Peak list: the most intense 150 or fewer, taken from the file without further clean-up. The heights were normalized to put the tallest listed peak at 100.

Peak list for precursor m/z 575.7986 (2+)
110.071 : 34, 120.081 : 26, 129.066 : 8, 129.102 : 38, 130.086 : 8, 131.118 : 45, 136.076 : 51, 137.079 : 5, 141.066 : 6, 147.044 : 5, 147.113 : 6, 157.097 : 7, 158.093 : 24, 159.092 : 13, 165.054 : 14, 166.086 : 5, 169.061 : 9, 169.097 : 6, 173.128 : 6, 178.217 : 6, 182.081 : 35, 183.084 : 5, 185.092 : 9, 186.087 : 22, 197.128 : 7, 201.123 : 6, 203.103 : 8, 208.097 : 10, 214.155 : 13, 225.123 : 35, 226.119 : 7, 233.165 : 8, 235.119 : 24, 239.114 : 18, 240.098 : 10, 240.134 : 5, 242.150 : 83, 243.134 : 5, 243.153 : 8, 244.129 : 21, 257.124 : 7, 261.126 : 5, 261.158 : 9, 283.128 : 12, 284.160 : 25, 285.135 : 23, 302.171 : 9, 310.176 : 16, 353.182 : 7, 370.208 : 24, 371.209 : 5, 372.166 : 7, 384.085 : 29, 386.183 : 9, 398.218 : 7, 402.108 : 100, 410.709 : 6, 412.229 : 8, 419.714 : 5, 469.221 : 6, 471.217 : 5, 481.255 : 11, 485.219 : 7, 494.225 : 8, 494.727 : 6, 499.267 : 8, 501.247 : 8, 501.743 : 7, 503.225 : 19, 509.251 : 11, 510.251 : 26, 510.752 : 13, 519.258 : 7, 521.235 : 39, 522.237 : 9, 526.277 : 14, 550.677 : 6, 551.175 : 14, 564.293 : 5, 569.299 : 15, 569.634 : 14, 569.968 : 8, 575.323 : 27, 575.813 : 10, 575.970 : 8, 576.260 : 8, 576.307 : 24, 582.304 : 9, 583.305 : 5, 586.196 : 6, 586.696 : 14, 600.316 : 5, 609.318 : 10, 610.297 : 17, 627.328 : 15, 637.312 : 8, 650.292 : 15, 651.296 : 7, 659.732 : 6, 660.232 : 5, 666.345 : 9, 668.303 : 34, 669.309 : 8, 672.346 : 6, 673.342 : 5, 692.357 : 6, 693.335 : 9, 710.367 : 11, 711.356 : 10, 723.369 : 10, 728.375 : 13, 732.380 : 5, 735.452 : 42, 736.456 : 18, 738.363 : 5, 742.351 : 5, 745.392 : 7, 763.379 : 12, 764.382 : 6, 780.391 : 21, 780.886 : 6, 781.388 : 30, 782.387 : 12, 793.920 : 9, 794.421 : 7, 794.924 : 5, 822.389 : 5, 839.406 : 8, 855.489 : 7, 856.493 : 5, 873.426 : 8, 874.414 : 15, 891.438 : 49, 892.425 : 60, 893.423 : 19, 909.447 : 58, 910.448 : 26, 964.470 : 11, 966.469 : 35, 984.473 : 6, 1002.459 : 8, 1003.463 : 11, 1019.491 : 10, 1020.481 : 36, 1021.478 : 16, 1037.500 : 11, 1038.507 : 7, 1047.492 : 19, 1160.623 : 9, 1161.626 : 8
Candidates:
* IQQIFHTTY (prob. 0.99)
Precursor error: +0.7 ppm | Matched intensity: 45% | Backbone bonds with an ion: 7 of 8 | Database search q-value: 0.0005 | Protein match: Monocarboxylate transporter 2 (SLC16A7, O60669) | Species: Homo sapiens | Precursor neutral mass: 1149.583 Da | Order taken from the database: H6-T7
Fragment assignments:
| m/z | ion |
|---|---|
| 110.071 | imm(H) |
| 120.081 | imm(F) |
| 136.076 | imm(Y) |
| 137.079 | imm(Y) isotope |
| 182.081 | y1 |
| 183.084 | y1 isotope |
| 185.092 | internal TT-H2O |
| 203.103 | internal TT |
| 214.155 | a2 |
| 225.123 | b2-NH3 |
| 233.165 | internal IF-CO |
| 239.114 | internal HT |
| 242.150 | b2 |
| 243.153 | b2 isotope |
| 257.124 | internal QQ |
| 261.158 | internal IF |
| 283.128 | y2 |
| 285.135 | internal FH |
| 353.182 | b3-NH3 |
| 370.208 | b3 |
| 371.209 | b3 isotope |
| 386.183 | internal FHT |
| 398.218 | internal IFH |
| 499.267 | internal IFHT |
| 503.225 | y4-H2O |
| 510.251 | y8-H2O^2+ |
| 510.752 | y8-H2O^2+ isotope |
| 519.258 | y8^2+ |
| 521.235 | y4 |
| 522.237 | y4 isotope |
| 526.277 | internal QIFH |
| 650.292 | y5-H2O |
| 651.296 | y5-H2O isotope |
| 668.303 | y5 |
| 669.309 | y5 isotope |
| 763.379 | y6-H2O |
| 764.382 | y6-H2O isotope |
| 781.388 | y6 |
| 782.387 | y6 isotope |
| 891.438 | y7-H2O |
| 892.425 | y7-NH3 |
| 893.423 | y7-NH3 isotope |
| 909.447 | y7 |
| 910.448 | y7 isotope |
| 1019.491 | y8-H2O |
| 1020.481 | y8-NH3 |
| 1021.478 | y8-NH3 isotope |
| 1037.500 | y8 |
| 1038.507 | y8 isotope |
Probable second peptide in the scan: NAWNNLEKY (2+, m/z 576.28): b2 186.087, y2 310.176, b3 372.166, y5 666.345, y6 780.391, y7 966.469

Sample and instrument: Organism of origin: Homo sapiens. Experimental condition: extract: HLA-I bound peptides (immunoprecipitation). No protease digestion was performed before the peptides were measured. Peptides were fragmented with HCD and the spectra were recorded on Orbitrap Fusion Lumos.